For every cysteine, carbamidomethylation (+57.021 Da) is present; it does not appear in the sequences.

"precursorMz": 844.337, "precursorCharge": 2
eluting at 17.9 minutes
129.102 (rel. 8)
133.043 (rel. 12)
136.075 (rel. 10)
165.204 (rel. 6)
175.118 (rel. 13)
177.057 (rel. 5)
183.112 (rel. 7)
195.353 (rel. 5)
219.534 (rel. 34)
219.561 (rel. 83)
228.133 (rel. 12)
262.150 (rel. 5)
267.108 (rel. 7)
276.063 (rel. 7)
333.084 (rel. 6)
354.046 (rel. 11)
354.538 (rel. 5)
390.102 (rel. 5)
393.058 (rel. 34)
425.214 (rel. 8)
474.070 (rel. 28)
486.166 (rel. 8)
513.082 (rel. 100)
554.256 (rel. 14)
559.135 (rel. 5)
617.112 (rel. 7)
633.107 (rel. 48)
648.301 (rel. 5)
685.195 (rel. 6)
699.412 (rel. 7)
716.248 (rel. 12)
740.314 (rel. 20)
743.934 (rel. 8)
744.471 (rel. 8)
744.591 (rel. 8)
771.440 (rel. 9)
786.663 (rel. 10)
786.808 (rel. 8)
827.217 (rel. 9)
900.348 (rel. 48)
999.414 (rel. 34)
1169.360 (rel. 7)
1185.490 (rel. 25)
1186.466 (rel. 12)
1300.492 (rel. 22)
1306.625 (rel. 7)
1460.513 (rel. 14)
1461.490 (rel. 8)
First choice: INCDGEVCGEEYSR (0.99)
PTMs: only the fixed ones
Intensity explained: 32%
Backbone bonds with an ion: 10 of 13
Source protein: Mediator of RNA polymerase II transcription subunit 14 (PF3D7_0709300, Q8IBZ6)
Location: 2363-2376
Organism: Plasmodium falciparum
Precursor neutral mass: 1686.659 Da
Peak assignments: 175.118 = y1, 262.150 = y2, 425.214 = y3, 554.256 = y4, 740.314 = y6, 900.348 = y7, 999.414 = y8, 1185.490 = y10, 1300.492 = y11, 1460.513 = y12, 228.133 = b2, 486.166 = b4-NH3, 333.084 = internal CDG, 133.043 = imm(C(cam)), 136.075 = imm(Y)

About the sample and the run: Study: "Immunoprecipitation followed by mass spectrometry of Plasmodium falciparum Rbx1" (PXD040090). Sample origin: Plasmodium falciparum 3D7. Digestion of the proteins employed trypsin. Instrument used: Q Exactive HF. Fragmentation used: HCD.